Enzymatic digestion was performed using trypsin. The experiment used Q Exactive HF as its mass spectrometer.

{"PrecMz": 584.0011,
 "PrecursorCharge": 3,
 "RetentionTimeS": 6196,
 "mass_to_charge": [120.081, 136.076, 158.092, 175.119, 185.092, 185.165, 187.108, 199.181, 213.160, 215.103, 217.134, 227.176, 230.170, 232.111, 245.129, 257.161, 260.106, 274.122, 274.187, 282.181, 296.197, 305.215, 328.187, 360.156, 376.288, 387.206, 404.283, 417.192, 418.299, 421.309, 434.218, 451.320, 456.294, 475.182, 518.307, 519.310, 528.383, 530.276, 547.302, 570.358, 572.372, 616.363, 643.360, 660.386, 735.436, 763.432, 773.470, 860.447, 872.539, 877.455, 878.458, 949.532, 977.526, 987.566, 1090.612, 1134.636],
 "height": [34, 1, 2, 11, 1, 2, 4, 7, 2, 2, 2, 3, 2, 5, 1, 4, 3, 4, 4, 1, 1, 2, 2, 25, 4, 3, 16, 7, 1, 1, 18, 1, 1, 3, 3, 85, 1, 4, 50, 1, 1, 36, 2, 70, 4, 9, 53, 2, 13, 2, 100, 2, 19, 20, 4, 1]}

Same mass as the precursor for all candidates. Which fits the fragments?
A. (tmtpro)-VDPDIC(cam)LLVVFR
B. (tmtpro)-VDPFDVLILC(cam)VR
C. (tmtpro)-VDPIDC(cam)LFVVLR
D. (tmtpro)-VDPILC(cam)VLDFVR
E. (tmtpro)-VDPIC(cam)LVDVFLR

Answer: B, (tmtpro)-VDPFDVLILC(cam)VR.

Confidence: 99%
Identified fragments: 175.119 y(1); 274.187 y(2); 434.218 y(3); 547.302 y(4); 660.386 y(5); 773.470 y(6); 872.539 y(7); 987.566 y(8); 1134.636 y(9); 404.283 b(1); 519.310 b(2); 616.363 b(3); 763.432 b(4); 878.458 b(5); 977.526 b(6); 1090.612 b(7); 158.092 y(1)-NH3; 257.161 y(2)-NH3; 417.192 y(3)-NH3; 530.276 y(4)-NH3; 643.360 y(5)-NH3; 860.447 b(5)-H2O; 376.288 a(1); 735.436 a(4); 949.532 a(6); 185.165 internal VL-CO; 187.108 internal DV-CO; 199.181 internal LI-CO; 213.160 internal VL; 215.103 internal DV; 217.134 internal PF-CO; 227.176 internal LI; 232.111 internal C(cam)V-CO; 245.129 internal PF; 260.106 internal C(cam)V; 274.122 internal LC(cam); 328.187 internal DVL; 360.156 internal DPF; 387.206 internal ILC(cam); 475.182 internal DPFD; 120.081 Imm-F; 305.215 tag ion